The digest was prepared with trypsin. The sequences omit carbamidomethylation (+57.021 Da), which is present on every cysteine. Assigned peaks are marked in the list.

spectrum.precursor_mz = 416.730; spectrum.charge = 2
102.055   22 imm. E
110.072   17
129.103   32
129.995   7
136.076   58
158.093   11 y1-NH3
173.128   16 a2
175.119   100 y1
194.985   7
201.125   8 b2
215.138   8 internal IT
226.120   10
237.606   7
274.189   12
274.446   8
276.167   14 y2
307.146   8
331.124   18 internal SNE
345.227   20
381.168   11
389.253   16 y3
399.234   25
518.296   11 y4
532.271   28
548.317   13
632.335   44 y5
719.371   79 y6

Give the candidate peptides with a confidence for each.
LSNEITR
How sure: 0.99

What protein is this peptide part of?
Cullinassociated and neddylation-dissociated 1, putative (ACA1_141950, L8HBC4), residues 586 to 592.